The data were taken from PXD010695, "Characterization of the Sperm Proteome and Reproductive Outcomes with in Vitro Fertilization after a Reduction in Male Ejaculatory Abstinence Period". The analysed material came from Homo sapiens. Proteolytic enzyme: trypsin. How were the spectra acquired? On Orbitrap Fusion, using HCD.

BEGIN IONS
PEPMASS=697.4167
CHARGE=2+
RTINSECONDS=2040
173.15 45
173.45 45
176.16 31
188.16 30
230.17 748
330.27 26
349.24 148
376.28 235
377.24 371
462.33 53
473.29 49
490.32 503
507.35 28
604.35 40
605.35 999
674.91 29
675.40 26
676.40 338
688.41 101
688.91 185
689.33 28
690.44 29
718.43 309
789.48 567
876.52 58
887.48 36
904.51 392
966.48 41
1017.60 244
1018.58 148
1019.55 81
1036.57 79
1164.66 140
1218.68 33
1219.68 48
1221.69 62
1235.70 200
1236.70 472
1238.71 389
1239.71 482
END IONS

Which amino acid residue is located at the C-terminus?
Lysine, written K.

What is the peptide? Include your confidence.
* [TMT6plex]-FLDLWNK[TMT6plex] (very strong)

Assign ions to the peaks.
  376.28 y1
  676.40 y3
  789.48 y4
  1017.60 y6
  377.24 b1
  490.32 b2
  605.35 b3
  718.43 b4
  904.51 b5
  473.29 y2-NH3
  887.48 y5-NH3
  349.24 a1
  462.33 a2
  690.44 a4
  876.52 a5
  688.41 parent-H2O^2+
  688.91 parent-NH3^2+
  230.17 cleaved tag

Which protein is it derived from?
DCN1-like protein 1 (DCUN1D1, Q96GG9), residues 192 to 198.

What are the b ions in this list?
b1, b2, b3, b4 and b5.